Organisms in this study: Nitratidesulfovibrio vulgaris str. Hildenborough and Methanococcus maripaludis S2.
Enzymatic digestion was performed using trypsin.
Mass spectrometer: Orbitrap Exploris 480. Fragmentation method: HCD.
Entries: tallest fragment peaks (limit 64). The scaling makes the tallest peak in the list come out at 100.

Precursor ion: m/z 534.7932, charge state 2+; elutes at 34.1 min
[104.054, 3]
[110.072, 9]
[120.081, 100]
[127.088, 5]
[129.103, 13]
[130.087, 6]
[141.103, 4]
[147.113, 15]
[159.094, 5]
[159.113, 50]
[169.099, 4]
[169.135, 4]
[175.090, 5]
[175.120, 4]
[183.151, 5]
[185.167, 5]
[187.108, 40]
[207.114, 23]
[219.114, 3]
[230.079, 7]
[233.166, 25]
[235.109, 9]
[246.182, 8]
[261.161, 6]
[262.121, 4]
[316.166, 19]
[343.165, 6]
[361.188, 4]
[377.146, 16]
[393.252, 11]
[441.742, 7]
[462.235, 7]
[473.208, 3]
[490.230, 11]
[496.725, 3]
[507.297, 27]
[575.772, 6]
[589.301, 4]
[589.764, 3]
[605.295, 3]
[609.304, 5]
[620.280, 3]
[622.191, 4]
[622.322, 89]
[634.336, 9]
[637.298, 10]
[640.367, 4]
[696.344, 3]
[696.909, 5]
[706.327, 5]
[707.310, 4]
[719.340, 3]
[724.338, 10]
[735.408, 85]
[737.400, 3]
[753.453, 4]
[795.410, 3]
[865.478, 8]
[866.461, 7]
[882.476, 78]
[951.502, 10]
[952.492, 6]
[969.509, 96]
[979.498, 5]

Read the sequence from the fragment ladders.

Since the precursor at m/z 534.7932 has charge 2+, its neutral mass is 1067.572 Da.

The y ladder begins at 19.018 (water plus a proton) and is read from the C-terminus:
y1 147.113: +128.095 = K
y2 246.182: +99.069 = V
y3 393.252: +147.070 = F
y4 507.297: +114.045 = N
y5 622.322: +115.025 = D
y6 735.408: +113.086 = L/I
y7 882.476: +147.068 = F
y8 969.509: +87.033 = S
Taking the last y ion from MH+ leaves 99.07 = V

Answer: the peptide is VSFIDNFVK, with calculated mass 1067.565 Da. The mass differences alone cannot distinguish L from I.

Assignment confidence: high, 99%
What each peak is: immonium F (120.081) | y1-H2O (129.103) | y1-NH3 (130.087) | y1 (147.113) | a2 (159.113) | b2-H2O (169.099) | b2 (187.108) | SF-CO internal (207.114) | DN internal (230.079) | FI-CO internal (233.166) | SF internal (235.109) | y2 (246.182) | FI internal (261.161) | NF internal (262.121) | b3-H2O (316.166) | IDN internal (343.165) | NFV internal (361.188) | DNF internal (377.146) | y3 (393.252) | y7 2+ (441.742) | FIDN internal (490.230) | y4 (507.297) | y5-NH3 (605.295) | y5 (622.322) | y6 (735.408) | y7 (882.476) | y8-H2O (951.502) | y8 (969.509)